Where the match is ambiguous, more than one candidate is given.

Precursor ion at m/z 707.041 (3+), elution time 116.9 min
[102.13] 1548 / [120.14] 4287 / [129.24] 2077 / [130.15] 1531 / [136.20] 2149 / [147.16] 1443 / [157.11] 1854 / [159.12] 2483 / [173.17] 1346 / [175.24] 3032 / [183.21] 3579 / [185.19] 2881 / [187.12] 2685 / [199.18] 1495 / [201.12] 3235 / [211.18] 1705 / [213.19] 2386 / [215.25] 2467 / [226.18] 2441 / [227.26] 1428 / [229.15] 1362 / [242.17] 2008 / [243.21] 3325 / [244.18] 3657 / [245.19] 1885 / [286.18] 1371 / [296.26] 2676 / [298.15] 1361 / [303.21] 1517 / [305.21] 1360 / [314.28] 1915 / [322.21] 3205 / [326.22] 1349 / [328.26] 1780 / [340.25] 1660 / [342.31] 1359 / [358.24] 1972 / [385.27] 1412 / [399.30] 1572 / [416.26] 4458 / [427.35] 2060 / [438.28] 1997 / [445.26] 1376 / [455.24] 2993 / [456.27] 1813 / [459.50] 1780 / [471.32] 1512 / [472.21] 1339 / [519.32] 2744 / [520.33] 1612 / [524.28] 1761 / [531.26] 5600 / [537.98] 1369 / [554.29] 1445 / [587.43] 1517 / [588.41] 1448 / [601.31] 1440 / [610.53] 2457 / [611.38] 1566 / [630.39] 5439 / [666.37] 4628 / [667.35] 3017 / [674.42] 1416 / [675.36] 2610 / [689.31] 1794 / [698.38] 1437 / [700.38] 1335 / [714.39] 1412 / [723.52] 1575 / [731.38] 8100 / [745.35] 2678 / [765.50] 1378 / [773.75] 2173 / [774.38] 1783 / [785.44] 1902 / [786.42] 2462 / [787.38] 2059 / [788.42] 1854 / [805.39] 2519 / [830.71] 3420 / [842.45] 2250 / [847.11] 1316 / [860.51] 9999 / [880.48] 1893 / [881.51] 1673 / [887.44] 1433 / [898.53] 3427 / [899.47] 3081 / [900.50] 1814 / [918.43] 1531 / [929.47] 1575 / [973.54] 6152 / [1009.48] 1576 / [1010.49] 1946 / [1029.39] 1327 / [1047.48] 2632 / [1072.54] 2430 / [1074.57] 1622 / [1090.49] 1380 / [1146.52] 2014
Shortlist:
1. WYSGPTLLEVLETVDIQR: 99%
Modified residues: none; Calculated monoisotopic mass: 2118.0997 Da; Explained intensity: 33%; Bonds covered: 11 of 17; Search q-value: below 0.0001; Measured neutral mass: 2118.101 Da; Order not shown by the fragments: W1-L7
Annotated peaks: y1 at 175.24 | y2 at 303.21 | y3 at 416.26 | y4 at 531.26 | y5 at 630.39 | y6 at 731.38 | y7 at 860.51 | y8 at 973.54 | y9 at 1072.54 | y10(2+) at 601.31 | b7 at 805.39 | b8 at 918.43 | b9 at 1047.48 | b9(2+) at 524.28 | b10 at 1146.52 | b13(2+) at 745.35 | y1-H2O at 157.11 | y2-NH3 at 286.18 | a2 at 322.21 | y12(2+) or y6-NH3 at 714.39 | y7-H2O or y15(2+) at 842.45 | imm. Y at 136.20 | imm. W at 159.12

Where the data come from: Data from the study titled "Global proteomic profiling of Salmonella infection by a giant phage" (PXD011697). Experimental condition: organism: Salmonella enterica serovar Typhimurium; material: cells; medium: M9CA medium with glucose. The sample was digested using trypsin. Instrument | Orbitrap Fusion Lumos. Low-resolution MS/MS; allow 0.5 m/z on fragment masses.